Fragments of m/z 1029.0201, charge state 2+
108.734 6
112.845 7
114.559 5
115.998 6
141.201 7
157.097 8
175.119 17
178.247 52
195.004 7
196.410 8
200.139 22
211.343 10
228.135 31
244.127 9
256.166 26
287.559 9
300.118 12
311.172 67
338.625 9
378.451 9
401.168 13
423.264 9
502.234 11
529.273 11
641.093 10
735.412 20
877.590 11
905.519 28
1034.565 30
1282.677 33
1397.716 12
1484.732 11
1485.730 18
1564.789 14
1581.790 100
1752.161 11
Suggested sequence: NLTFPSDTFEAVTAAFGIR
Match confidence: 99%
Modified residues: none
Formula: C94H141N23O29
Calculated monoisotopic mass: 2056.0266 Da
Explained intensity: 63%
Fragment matches: y1 175.119, a2 200.139, b2 228.135, TAA internal 244.127, PSD internal 300.118, b3-H2O 311.172, PSDT internal 401.168, y7 735.412, y9 905.519, y10 1034.565, y12 1282.677, y13 1397.716, y14 1484.732, y14 isotope 1485.730, y15 1581.790

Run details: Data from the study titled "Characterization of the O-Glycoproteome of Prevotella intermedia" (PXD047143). Source species: Prevotella intermedia ATCC 25611 = DSM 20706. Recorded for this sample: strain: ATCC 25611. The peptides come from proteins digested with trypsin. These spectra were measured on Orbitrap Fusion Lumos.